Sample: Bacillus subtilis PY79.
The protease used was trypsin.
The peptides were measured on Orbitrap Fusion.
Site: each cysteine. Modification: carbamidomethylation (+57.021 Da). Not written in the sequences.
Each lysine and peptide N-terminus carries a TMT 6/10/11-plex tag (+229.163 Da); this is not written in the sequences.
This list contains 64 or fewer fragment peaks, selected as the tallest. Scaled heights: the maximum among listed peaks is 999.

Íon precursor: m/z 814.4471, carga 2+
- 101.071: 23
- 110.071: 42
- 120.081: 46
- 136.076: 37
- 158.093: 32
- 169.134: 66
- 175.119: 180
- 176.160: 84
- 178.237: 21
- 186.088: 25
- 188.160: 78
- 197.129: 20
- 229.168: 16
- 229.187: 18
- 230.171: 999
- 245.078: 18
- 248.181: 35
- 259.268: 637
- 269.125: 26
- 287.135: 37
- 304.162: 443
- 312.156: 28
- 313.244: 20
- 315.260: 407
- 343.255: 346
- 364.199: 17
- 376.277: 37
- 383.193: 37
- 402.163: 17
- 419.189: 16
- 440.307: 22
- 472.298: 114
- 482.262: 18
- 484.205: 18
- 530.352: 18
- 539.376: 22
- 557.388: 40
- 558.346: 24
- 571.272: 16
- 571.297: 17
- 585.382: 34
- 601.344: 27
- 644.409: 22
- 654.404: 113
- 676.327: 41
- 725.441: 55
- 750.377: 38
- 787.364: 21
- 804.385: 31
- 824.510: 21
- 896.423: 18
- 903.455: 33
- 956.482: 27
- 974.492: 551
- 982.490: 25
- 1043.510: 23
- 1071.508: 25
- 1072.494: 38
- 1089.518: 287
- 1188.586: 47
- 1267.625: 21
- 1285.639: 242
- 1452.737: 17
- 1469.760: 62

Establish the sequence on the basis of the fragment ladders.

Precursor record: m/z 814.4471 | charge 2+ | neutral mass 1626.880 Da.

y series, read from the C-terminus, starting from water plus a proton (19.018):
y1 175.119: +156.101 = R
y2 304.162: +129.043 = E
y3 419.189: +115.027 = D
y? 676.327: +257.138 = a gap (could be R + T, in either order)
y? 804.385: +128.058 = Q
y? 903.455: +99.070 = V
y? 974.492: +71.037 = A
y? 1089.518: +115.026 = a mass that would fit D
y? 1188.586: +99.068 = V
y? 1285.639: +97.053 = P
Between the last y ion and the whole peptide (MH+): 342.25 = L/I with the terminal +229.16

b series from the N-terminal end, starting value H+ (1.007):
b1 343.255: +342.248 = L/I with the terminal +229.16
b2 440.307: +97.052 = P
b3 539.376: +99.069 = V
b4 654.404: +115.028 = a mass that would fit D
b5 725.441: +71.037 = A
b6 824.510: +99.069 = V

That gives LPV{115.028}AVQ{257.138}DER; these steps do not settle the rest. Each L may be isoleucine.

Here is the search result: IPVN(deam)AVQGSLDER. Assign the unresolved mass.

Gap 115.028 -> N(deam) (115.027)
Gap 257.138 -> GSL (257.138)
Its calculated mass is 1626.878 Da, and the precursor gives 1626.880.

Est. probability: 0.99
Interpreted peaks: 101.071 imm. Q, 158.093 y1-NH3+, 169.134 internal PV-CO, 175.119 y1+, 186.088 internal QG, 197.129 internal PV, 230.171 cleaved tag, 245.078 internal DE, 287.135 y2-NH3+, 304.162 y2+, 312.156 internal PVN(deam), 315.260 a1+, 343.255 b1+, 383.193 internal PVN(deam)A, 402.163 y3-NH3+, 419.189 y3+, 440.307 b2+, 482.262 internal PVN(deam)AV, 539.376 b3+, 654.404 b4+, 676.327 y6+, 725.441 b5+, 787.364 y7-NH3+, 804.385 y7+, 824.510 b6+, 903.455 y8+, 956.482 y9-H2O+, 974.492 y9+, 1071.508 y10-H2O+, 1072.494 y10-NH3+, 1089.518 y10+, 1188.586 y11+, 1267.625 y12-H2O+, 1285.639 y12+